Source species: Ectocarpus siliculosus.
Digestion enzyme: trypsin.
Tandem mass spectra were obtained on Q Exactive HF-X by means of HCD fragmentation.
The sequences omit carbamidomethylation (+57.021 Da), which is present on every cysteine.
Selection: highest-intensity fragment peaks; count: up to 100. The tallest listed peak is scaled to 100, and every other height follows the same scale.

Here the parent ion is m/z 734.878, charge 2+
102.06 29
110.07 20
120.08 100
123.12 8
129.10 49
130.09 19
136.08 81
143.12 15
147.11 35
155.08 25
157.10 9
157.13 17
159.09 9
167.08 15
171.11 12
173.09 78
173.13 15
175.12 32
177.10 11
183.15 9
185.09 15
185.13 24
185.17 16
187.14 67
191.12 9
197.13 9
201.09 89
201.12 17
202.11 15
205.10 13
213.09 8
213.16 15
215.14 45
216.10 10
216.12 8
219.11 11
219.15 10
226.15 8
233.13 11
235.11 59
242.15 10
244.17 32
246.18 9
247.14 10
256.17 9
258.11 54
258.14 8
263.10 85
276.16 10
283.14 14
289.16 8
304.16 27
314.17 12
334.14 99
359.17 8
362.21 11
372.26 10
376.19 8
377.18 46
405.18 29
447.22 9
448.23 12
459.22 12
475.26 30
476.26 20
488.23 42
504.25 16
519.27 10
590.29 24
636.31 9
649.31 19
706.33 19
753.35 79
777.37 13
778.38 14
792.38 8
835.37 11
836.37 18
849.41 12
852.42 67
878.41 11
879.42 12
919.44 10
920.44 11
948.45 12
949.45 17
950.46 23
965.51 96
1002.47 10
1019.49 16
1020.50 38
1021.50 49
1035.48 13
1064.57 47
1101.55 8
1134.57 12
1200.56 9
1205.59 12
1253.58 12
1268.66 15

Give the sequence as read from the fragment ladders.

For precursor m/z 734.878 and charge 2+: neutral mass 1467.741 Da.

Series: y; read from: C-terminus; start: water plus a proton (19.018):
y1 175.12: +156.10 = R
y2 289.16: +114.04 = N
y3 376.19: +87.03 = S
y4 475.26: +99.07 = V
y5 590.29: +115.03 = D
y6 753.35: +163.06 = Y
y7 852.42: +99.07 = V
y8 965.51: +113.09 = L/I
y9 1064.57: +99.06 = V
y11 1268.66: +204.09 = a gap, perhaps F + G
Difference between MH+ and the last y ion: 200.09 = a gap, perhaps A + E

b-ion series, N-terminus onward, starting at 1.007 (a proton):
b2 201.09: +200.08 = a gap, perhaps A + E
b3 258.11: +57.02 = G
b4 405.18: +147.07 = F
b5 504.25: +99.07 = V

From these steps alone: <200.08>GFVLVYDVSNR. Leu and Ile weigh the same, so both are written L.

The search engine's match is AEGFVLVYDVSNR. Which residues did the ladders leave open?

200.08: AE, 200.080 by calculation
Total: 1467.736 Da calculated, 1467.741 Da from the precursor.

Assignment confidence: 0.99
Identified fragments: 102.06 [imm E], 120.08 [imm F], 136.08 [imm Y], 173.09 [a2], 175.12 [y1], 201.09 [b2], 258.11 [b3], 289.16 [y2], 304.16 [int(GFV)], 359.17 [y3-NH3], 376.19 [y3], 377.18 [y6^2], 405.18 [b4], 475.26 [y4], 504.25 [b5], 590.29 [y5], 753.35 [y6], 852.42 [y7], 965.51 [y8], 1064.57 [y9], 1268.66 [y11]
Probably co-isolated: DFAIALESDEEVK (2+), giving 147.11 [y1], 246.18 [y2], 263.10 [b2], 334.14 [b3], 447.22 [b4], 706.33 [y6], 835.37 [y7], 948.45 [y8], 1019.49 [y9]